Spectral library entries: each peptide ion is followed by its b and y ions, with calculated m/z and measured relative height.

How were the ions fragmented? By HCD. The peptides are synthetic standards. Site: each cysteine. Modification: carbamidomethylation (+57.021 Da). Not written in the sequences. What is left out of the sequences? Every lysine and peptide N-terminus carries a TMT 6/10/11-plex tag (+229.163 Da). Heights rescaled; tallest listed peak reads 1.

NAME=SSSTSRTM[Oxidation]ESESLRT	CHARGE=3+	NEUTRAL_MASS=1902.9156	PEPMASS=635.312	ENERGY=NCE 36
Mass       abundance  Annotation
120.066    0.179      y1
276.167    0.154      y2
317.202    0.205      b1
389.251    0.179      y3
404.234    0.231      b2
418.227    0.769      b6++
468.751    0.128      b7++
476.283    0.846      y4
491.266    0.231      b3
542.269    0.077      b8++
592.314    0.641      b4
605.325    0.308      y5
606.790    0.231      b9++
650.306    0.205      b10++
679.346    0.436      b5
692.357    1.000      y6
714.827    0.539      b11++
758.343    0.897      b12++
814.885    0.385      b13++
821.400    0.564      y7
968.435    0.128      y8
1069.483   0.103      y9

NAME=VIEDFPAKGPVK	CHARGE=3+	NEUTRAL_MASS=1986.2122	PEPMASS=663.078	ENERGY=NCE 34
Mass       abundance  Annotation
329.239    0.400      b1
376.276    0.210      y1
442.323    0.130      b2
475.344    0.010      y2
493.842    0.120      y5++
529.360    0.020      y6++
571.365    0.090      b3
572.397    0.130      y3
577.887    0.350      y7++
629.418    0.310      y4
651.421    1.000      y8++
679.908    0.240      b8++
686.392    0.590      b4
708.419    0.110      b9++
708.934    0.170      y9++
756.945    0.010      b10++
773.456    0.100      y10++
806.479    0.050      b11++
829.998    0.190      y11++
833.461    0.090      b5
930.513    0.010      b6
986.676    0.010      y5
1001.551   0.020      b7
1057.713   0.020      y6
1154.766   0.030      y7

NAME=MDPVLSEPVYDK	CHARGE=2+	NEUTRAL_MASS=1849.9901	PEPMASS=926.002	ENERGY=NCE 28
Mass       abundance  Annotation
361.211    0.100      b1
376.276    0.390      y1
476.238    1.000      b2
491.303    0.060      y2
573.290    0.010      b3
654.366    0.070      y3
672.359    0.090      b4
785.443    0.110      b5
850.487    0.290      y5
872.475    0.050      b6
979.530    0.040      y6
1001.518   0.170      b7
1066.562   0.090      y7
1179.646   0.060      y8
1197.639   0.020      b9
1360.702   0.010      b10
1375.767   0.400      y10
1475.729   0.100      b11
1490.794   0.040      y11

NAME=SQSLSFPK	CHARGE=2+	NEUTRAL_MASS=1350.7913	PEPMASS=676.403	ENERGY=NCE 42
Mass       abundance  Annotation
317.202    0.330      b1
376.276    0.380      y1
445.261    0.230      b2
473.328    1.000      y2
532.293    0.340      b3
620.397    0.100      y3
645.377    0.230      b4
707.429    0.120      y4
732.409    0.420      b5
820.513    0.050      y5
879.477    0.130      b6
907.545    0.050      y6
1035.604   0.020      y7

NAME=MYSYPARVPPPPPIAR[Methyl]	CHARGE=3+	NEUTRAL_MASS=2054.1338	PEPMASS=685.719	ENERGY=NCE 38
Mass       abundance  Annotation
189.135    0.650      y1
284.184    0.060      y5++
332.711    0.110      y6++
361.211    0.270      b1
381.237    0.200      y7++
429.763    0.200      y8++
470.309    0.050      y4
549.784    1.000      b7++
567.361    0.100      y5
599.318    1.000      b8++
611.306    0.320      b3
641.393    0.150      y12++
647.844    0.320      b9++
664.414    0.290      y6
696.371    0.160      b10++
722.925    0.080      y13++
744.897    0.110      b11++
761.467    0.240      y7
766.441    0.170      y14++
774.369    0.600      b4
793.424    0.070      b12++
841.950    0.140      b13++
847.972    0.310      y15++
858.520    0.770      y8
898.492    0.100      b14++
934.010    0.040      b15++
942.459    0.220      b6
957.588    0.120      y9
1197.629   0.030      b8

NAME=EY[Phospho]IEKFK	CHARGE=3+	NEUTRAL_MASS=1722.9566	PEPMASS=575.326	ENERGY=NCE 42
Mass       abundance  Annotation
359.213    0.840      b1
376.276    1.000      y1
440.805    0.410      y3++
505.326    0.290      y4++
523.344    0.840      y2
561.868    0.250      y5++
601.317    0.180      b5++
602.242    0.380      b2
674.851    0.100      b6++
683.383    0.260      y6++
715.327    0.240      b3
844.369    0.280      b4
880.602    0.060      y3
1009.645   0.050      y4

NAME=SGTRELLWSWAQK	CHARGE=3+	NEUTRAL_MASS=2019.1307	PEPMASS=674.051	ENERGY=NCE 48
Mass       abundance  Annotation
316.190    0.262      b4++
317.202    0.214      b1
374.224    0.143      b2
376.276    1.000      y1
380.711    0.310      b5++
437.253    0.167      b6++
475.271    0.214      b3
493.795    0.119      b7++
504.334    0.405      y2
575.371    0.572      y3
586.835    0.071      b8++
631.372    0.071      b4
723.391    0.024      b10++
760.415    0.071      b5
761.451    0.119      y4
848.483    0.143      y5
873.499    0.048      b6
986.583    0.048      b7
1034.562   0.048      y6
1172.662   0.024      b8
1259.695   0.024      b9

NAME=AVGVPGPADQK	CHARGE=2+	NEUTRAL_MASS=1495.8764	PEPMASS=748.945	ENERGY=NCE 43
Mass       abundance  Annotation
301.207    0.560      b1
376.276    0.170      y1
394.229    0.020      y5++
400.276    0.320      b2
457.297    1.000      b3
471.266    0.020      y7++
504.334    0.390      y2
556.366    0.210      b4
619.361    0.080      y3
690.398    0.030      y4
710.440    0.020      b6
787.451    0.100      y5
844.473    0.070      y6
941.525    0.190      y7

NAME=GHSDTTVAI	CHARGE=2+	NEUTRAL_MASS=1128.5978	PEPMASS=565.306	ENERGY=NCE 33
Mass       abundance  Annotation
132.102    0.093      y1
203.139    0.233      y2
313.658    0.186      b4++
364.182    0.326      b5++
414.706    1.000      b6++
424.251    0.070      b2
464.240    0.302      b7++
499.759    0.163      b8++
511.283    0.047      b3
626.310    0.116      b4
727.357    0.070      b5
828.405    0.279      b6
927.473    0.140      b7
998.510    0.070      b8

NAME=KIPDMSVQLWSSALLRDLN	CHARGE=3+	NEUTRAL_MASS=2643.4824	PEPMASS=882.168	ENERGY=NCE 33
Mass       abundance  Annotation
133.061    0.060      y1
294.218    0.040      b1++
350.760    0.100      b2++
456.800    0.460      b4++
517.273    0.040      y4
522.320    0.080      b5++
565.836    0.300      b6++
587.428    0.050      b1
615.370    0.340      b7++
630.357    0.050      y5
679.399    1.000      b8++
700.512    0.070      b2
735.941    0.570      b9++
743.441    0.070      y6
814.478    0.080      y7
828.981    0.080      b10++
872.497    0.080      b11++
901.510    0.160      y8
916.013    0.030      b12++
951.532    0.030      b13++
988.542    0.320      y9
1008.074   0.030      b14++
1130.664   0.050      b6
1174.621   0.310      y10
1229.733   0.040      b7
1287.706   0.110      y11
1357.791   0.050      b8
1415.764   0.060      y12
1732.905   0.020      y15

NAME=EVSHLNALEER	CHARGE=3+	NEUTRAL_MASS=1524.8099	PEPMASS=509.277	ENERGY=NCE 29
Mass       abundance  Annotation
175.119    0.110      y1
304.162    0.260      y2
341.690    1.000      b4++
359.213    0.030      b1
398.232    0.280      b5++
422.730    0.030      y7++
433.204    0.120      y3
455.253    0.500      b6++
458.281    0.070      b2
490.772    0.360      b7++
534.775    0.020      y9++
545.313    0.500      b3
546.288    0.220      y4
547.314    0.110      b8++
611.835    0.160      b9++
617.325    0.350      y5
676.356    0.050      b10++
682.372    0.370      b4
731.368    0.940      y6
795.456    0.020      b5
844.452    0.310      y7

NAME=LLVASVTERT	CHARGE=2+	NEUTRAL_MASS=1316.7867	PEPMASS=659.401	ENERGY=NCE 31
Mass       abundance  Annotation
120.066    0.030      y1
276.167    0.450      y2
343.254    1.000      b1
405.209    0.060      y3
456.338    0.660      b2
506.257    0.070      y4
555.407    0.470      b3
599.871    0.890      b9++
605.325    0.060      y5
626.444    0.260      b4
692.357    0.210      y6
713.476    0.250      b5
763.394    0.390      y7
812.544    0.150      b6
862.463    0.340      y8
913.592    0.110      b7
975.547    0.460      y9
1042.635   0.110      b8

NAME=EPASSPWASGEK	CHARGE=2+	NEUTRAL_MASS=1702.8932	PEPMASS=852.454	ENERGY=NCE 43
Mass       abundance  Annotation
359.213    1.000      b1
376.276    0.330      y1
456.266    0.220      b2
505.318    0.070      y2
527.303    0.200      b3
562.340    0.150      y3
614.335    0.170      b4
649.372    0.230      y4
701.367    0.100      b5
720.409    0.160      y5
906.488    0.050      y6
984.499    0.010      b7
1003.541   0.070      y7